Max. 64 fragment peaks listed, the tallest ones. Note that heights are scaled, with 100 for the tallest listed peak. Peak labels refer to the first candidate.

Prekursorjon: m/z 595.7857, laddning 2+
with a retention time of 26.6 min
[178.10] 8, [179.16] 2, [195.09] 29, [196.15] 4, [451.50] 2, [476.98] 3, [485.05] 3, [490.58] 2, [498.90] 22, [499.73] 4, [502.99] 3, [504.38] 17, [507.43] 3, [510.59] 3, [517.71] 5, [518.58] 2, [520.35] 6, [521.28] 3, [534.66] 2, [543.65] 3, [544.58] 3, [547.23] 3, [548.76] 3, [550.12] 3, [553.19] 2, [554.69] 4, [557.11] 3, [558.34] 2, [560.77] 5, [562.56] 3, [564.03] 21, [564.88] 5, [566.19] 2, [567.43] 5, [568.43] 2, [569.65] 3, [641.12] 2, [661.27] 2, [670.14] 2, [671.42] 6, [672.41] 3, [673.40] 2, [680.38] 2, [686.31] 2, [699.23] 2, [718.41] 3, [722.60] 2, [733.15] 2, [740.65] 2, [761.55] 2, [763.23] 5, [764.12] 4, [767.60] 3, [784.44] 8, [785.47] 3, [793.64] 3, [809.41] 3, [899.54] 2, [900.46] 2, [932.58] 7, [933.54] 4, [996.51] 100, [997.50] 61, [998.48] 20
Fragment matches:
996.51  y8
997.50  y8 M+1
195.09  b2
498.90  y8 2+
784.44  y6
520.35  b5
671.42  y5
672.41  y5 M+1
785.47  y6 M+1
899.54  y7
Top candidate: GHPDLSVM(+15.99)YR 0.99
Modifications: oxidation on M8
Calculated mass: 1189.5550 Da
Mass error: +1.6 ppm
Matched intensity: 53%
Backbone bonds with an ion: 4 of 9
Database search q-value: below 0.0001
Protein: Follistatin-related protein 3 (FSTL3, O95633)
Position in protein: 155-164
Protein's organism: Homo sapiens
Neutral mass: 1189.557 Da
Order taken from the database: G1-H2, S6-R10

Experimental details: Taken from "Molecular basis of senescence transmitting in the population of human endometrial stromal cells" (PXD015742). The analysed material came from Homo sapiens. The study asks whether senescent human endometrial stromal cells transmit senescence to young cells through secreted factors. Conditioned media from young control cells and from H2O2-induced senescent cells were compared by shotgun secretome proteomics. Sample conditions: strain: endometrial stromal cells from menstrual blood; material: conditioned medium (secretome); treatment: sublethal H2O2 oxidative stress (senescent); time: 7 days after oxidative stress; medium: serum-free DMEM/F12, 16 h conditioning. The peptides come from proteins digested with trypsin. The mass spectrometer was LTQ Orbitrap Velos. Fragments were measured at unit resolution, so match them within 0.5 m/z.